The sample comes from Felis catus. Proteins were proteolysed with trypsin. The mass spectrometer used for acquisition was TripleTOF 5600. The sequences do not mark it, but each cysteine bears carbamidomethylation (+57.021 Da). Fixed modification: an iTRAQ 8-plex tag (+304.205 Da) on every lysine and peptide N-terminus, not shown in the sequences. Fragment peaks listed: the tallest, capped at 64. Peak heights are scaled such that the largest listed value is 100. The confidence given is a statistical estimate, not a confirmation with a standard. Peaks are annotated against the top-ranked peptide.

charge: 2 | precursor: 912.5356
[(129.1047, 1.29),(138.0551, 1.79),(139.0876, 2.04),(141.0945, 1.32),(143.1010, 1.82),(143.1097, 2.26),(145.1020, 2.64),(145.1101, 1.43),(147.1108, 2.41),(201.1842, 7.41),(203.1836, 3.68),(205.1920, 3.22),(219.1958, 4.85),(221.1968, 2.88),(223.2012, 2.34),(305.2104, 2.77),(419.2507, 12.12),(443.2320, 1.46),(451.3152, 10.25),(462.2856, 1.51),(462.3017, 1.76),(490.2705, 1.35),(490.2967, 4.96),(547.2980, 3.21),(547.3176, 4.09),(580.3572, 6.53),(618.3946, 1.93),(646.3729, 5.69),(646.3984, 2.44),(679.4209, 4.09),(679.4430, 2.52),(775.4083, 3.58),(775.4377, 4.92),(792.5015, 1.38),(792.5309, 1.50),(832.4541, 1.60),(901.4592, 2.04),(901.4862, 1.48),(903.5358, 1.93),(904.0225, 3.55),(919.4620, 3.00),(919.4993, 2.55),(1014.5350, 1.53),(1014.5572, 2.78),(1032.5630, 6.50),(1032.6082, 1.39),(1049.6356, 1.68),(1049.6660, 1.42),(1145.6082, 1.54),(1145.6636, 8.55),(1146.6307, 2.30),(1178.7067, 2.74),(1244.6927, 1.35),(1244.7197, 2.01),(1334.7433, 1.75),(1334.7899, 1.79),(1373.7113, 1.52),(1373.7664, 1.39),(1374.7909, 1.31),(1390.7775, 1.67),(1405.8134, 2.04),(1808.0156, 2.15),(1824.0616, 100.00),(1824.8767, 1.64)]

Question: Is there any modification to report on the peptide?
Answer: No, none to report.

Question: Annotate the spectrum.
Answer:
451.3152 y1
580.3572 y2
679.4209 y3
792.5015 y4
1049.6356 y7
1178.7067 y8
1334.7899 y10
1405.8134 y11
419.2507 b1
490.2967 b2
547.3176 b3
646.3729 b4
775.4377 b5
832.4541 b6
919.4620 b7
1032.5630 b8
1145.6636 b9
1244.7197 b10
1373.7664 b11
1032.6082 y7-NH3
901.4592 b7-H2O
1014.5572 b8-H2O
462.3017 a2
903.5358 prec-H2O^2+
904.0225 prec-NH3^2+
1824.0616 prec
305.2104 intact tag

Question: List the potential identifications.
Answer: NAGVEGSLIVEK (prob. 0.99)

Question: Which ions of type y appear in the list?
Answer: y1, y2, y3, y4, y7, y8, y10 and y11.

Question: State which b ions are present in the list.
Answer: b1, b2, b3, b4, b5, b6, b7, b8, b9, b10 and b11.

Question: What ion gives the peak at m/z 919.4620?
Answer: The ion b7 gives the peak at m/z 919.4620; it corresponds to the first 7 residues (NAGVEGS), charge 1+.